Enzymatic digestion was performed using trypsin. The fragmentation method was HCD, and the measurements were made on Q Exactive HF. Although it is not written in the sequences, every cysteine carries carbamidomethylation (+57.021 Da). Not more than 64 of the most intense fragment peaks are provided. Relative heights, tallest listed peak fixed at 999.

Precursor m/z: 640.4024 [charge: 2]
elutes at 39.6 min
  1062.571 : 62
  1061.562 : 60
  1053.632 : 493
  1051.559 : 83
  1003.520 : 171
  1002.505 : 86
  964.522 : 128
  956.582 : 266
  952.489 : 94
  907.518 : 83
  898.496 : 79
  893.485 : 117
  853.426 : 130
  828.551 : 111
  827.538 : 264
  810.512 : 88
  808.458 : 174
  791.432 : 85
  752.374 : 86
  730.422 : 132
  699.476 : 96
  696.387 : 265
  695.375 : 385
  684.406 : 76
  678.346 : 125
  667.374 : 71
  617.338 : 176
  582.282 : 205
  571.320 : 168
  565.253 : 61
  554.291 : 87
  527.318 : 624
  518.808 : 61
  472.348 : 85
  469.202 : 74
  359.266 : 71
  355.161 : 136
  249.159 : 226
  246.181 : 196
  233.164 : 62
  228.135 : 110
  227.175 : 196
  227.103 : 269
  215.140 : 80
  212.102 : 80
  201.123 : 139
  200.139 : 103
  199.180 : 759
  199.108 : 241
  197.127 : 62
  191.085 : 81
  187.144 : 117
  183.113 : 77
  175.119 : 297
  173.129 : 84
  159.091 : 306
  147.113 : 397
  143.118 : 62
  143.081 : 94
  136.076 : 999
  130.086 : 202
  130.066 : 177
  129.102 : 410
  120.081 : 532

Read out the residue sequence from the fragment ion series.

The precursor ion at m/z 640.4024 carries charge 2+, so its neutral mass is 1278.790 Da.

Take water plus a proton (19.018) as the start and read the y series from the C-terminus:
y1 147.113: +128.095 = K
y2 246.181: +99.068 = V
y3 359.266: +113.085 = L/I
y4 472.348: +113.082 = L/I
y6 699.476: +227.128 = possibly A + R, or L/I + N, or Q + V (order not shown)
y7 827.538: +128.062 = Q
y8 956.582: +129.044 = E
y9 1053.632: +97.050 = P
Beyond the last y ion, up to the whole peptide (MH+): 226.17 = maybe L/I + L/I

b ladder (N-terminus first), start = proton (1.007):
b2 227.175: +226.168 = maybe L/I + L/I
b(n) 695.375: +468.200 = a stretch of undetermined residues
b(n) 808.458: +113.083 = L/I

b 695.375 plus y 699.476 differs from the neutral mass plus two protons by 114.05 = N

Combined: [226.168]PEQNLLLVK. These steps give only the mass of each gap. I and L are not distinguished.

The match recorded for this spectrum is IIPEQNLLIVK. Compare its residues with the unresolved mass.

II accounts for the 226.168 gap (calc. 226.168).
Calculated mass 1278.791 Da; observed 1278.790 Da.

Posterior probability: 99%
Matched peaks: 129.102 (y1-H2O); 130.086 (y1-NH3); 147.113 (y1); 199.180 (a2); 227.175 (b2); 246.181 (y2); 355.161 (internal-PEQ); 359.266 (y3); 469.202 (internal-PEQN); 472.348 (y4); 518.808 (y9-NH3 2+); 527.318 (y9 2+); 667.374 (a6); 678.346 (b6-NH3); 695.375 (b6); 699.476 (y6); 791.432 (b7-NH3); 808.458 (b7); 810.512 (y7-NH3); 827.538 (y7); 956.582 (y8); 1053.632 (y9)